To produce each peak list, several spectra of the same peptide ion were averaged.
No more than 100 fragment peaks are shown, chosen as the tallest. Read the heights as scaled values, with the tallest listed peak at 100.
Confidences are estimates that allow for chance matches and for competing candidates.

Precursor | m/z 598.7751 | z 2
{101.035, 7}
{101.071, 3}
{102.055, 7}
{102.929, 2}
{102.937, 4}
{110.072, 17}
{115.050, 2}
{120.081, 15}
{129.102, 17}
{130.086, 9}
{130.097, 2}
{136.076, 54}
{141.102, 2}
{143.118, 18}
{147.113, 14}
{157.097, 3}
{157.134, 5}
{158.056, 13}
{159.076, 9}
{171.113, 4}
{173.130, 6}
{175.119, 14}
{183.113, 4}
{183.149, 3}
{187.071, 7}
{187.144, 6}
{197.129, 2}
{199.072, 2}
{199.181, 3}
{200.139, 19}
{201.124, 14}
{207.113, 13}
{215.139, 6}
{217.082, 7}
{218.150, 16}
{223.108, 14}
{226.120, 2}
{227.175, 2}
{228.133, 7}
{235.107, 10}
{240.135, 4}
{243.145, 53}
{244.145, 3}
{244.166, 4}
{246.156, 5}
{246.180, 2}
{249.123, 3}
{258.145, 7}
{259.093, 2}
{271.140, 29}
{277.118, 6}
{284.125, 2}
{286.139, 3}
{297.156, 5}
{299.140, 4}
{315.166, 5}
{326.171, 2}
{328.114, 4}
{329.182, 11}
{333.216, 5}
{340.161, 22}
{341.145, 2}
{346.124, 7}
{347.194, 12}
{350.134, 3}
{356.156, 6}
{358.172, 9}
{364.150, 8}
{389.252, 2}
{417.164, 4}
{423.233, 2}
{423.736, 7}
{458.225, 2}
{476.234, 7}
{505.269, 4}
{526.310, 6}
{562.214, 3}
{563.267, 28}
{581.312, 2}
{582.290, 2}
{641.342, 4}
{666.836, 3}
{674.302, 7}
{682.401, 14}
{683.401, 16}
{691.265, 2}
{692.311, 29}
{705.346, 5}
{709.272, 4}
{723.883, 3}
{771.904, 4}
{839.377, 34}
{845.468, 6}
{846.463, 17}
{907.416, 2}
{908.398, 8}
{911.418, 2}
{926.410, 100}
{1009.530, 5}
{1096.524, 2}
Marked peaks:
y1+	147.113
y2+	218.150
y3+	347.194
y4+	476.234
y5+	563.267
y6+	692.311
y7+	839.377
y8+	926.410
y10+	1096.524
b1+	101.035
b2+	158.056
b3+	271.140
b4+	358.172
y1-H2O+	129.102
y1-NH3+	130.086
y2-H2O+	200.139
y2-NH3+	201.124
y3-H2O+	329.182
y4-H2O+	458.225
y6-H2O+	674.302
y8-H2O+	908.398
b4-H2O+	340.161
a3+	243.145
int GI-CO	143.118
int GI	171.113
int ES-H2O	199.072
int SF-CO	207.113
int ES	217.082
int SF	235.107
int GIS-H2O	240.135
int FE-CO	249.123
int GIS	258.145
int EE	259.093
int FE	277.118
int ESE-H2O	328.114
int ESE	346.124
int SFE	364.150
int SEEA	417.164
imm. E	102.055
imm. F	120.081
a3+ isotope	244.145
Peptide matches:
1) [Carbamyl]-GGISFESEEAK - 99%
Mods: carbamylation on the N-terminus; Molecular formula: C50H77N13O21; Monoisotopic mass: 1195.5357 Da; Bonds covered: 10 of 10; Protein match: Ribonuclease R (rnr, P21499)

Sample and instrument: The sample was sourced from Escherichia coli. The spectra were recorded with HCD fragmentation.